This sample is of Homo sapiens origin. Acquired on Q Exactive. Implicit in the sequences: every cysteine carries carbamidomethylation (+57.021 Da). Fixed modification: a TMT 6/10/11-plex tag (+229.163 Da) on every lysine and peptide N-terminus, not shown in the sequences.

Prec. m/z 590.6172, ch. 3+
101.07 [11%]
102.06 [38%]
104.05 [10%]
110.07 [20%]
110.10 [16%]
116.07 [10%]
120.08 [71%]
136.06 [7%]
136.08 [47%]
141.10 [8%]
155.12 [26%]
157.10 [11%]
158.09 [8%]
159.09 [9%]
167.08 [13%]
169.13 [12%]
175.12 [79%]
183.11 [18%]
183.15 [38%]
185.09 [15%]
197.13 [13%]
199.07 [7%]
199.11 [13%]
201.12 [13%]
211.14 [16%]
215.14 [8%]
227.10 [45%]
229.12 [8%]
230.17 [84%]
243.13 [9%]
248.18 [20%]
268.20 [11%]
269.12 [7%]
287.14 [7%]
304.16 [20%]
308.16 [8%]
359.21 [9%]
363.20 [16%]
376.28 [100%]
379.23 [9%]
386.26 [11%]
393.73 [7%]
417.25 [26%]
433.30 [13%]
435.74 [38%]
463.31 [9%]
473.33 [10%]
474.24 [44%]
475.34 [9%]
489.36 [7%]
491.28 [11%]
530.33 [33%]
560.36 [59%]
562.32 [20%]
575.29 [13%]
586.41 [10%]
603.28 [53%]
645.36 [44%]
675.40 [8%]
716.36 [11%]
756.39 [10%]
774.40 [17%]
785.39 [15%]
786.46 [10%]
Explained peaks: 175.12 y1 +R; 304.16 y2 +E; 417.25 y3 +I; 530.33 y4 +L; 645.36 y5 +D; 774.40 y6 +E; 359.21 b1 +E; 474.24 b2 +D; 603.28 b3 +E; 716.36 b4 +I; 158.09 y1-NH3; 287.14 y2-NH3; 756.39 y6-H2O; 785.39 b5-H3PO4; 575.29 a3; 102.06 imm(E); 230.17 tag ion
Possible sequences:
  EDEIS[Phospho]LEDLIER, high
Modifications: phosphorylation on S5
Error: -2.1 ppm
Share of listed intensity explained: 37%
Cleavages seen: 10 of 11
Taxon: Homo sapiens
Order taken from the database: S5-L6